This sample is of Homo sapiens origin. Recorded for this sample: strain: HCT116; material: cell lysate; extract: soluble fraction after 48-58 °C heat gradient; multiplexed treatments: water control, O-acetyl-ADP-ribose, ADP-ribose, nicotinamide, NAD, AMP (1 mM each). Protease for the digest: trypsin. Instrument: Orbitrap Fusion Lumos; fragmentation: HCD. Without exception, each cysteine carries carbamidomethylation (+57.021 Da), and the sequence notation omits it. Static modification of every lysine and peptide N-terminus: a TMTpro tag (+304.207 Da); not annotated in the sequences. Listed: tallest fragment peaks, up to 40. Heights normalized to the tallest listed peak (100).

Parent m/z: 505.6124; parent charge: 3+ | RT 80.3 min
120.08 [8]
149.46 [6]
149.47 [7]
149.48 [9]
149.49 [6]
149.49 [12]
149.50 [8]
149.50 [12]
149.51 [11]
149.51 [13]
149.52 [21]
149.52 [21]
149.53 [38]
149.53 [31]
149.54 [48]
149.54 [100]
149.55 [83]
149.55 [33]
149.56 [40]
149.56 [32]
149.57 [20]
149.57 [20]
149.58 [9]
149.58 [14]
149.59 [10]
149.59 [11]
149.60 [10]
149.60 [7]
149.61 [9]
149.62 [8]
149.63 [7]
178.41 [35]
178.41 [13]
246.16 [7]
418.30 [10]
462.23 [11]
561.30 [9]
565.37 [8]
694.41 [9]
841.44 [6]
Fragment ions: 120.08 is Imm-F; 246.16 is y2; 418.30 is b1; 462.23 is y4; 561.30 is y5; 565.37 is b2; 694.41 is b3; 841.44 is b4
Sequences that fit:
- LFEM(+15.99)LVSEAR (90%)
Modifications: oxidation on M4 | Elemental formula: C61[13C]7H112N14[15N]2O20S | Monoisotopic mass: 1513.8135 Da | Matched intensity: 9% | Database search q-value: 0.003 | Taxon: Homo sapiens | Measured neutral mass: 1513.815 Da